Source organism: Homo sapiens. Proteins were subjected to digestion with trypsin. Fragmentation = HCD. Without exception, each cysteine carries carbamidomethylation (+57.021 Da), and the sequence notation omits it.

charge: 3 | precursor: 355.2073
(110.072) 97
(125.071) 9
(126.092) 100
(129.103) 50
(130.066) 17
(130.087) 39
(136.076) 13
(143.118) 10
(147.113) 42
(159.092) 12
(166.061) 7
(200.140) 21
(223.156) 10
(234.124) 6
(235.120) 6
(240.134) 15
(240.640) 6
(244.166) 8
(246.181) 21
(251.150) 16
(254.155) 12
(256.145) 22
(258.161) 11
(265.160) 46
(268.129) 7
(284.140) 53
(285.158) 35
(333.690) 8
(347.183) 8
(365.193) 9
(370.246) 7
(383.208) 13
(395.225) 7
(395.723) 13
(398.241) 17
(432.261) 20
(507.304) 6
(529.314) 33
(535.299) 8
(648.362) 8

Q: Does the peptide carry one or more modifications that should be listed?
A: Modified: yes (acetylation on the N-terminus).

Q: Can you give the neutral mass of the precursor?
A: The expression (m/z − 1.00728) × 3 evaluates to 1062.600 Da.

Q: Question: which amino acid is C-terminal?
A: It is lysine (K).

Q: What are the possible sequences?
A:
* (+42.01)-KNIHPWVK, probability 0.99

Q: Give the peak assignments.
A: imm. H 110.072, y1-H2O 129.103, y1-NH3 130.087, a1 143.118, y1 147.113, imm. W 159.092, int IH-CO 223.156, int HP 235.120, y2 246.181, int IH 251.150, int PW-CO 256.145, y4++ 265.160, b2-NH3 268.129, int PW 284.140, b2 285.158, y5++ 333.690, int NIH 365.193, a3 370.246, int PWV 383.208, b3 398.241, y3 432.261, a4 507.304, y4 529.314, b4 535.299

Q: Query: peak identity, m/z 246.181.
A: m/z 246.181 is assigned as y2, that is, the last 2 residues (VK), charge 1+.

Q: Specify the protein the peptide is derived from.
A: Carbamoyl-phosphate synthase [ammonia], mitochondrial (CPS1, P31327), residues 935 to 942.

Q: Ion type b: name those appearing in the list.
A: b2, b3 and b4.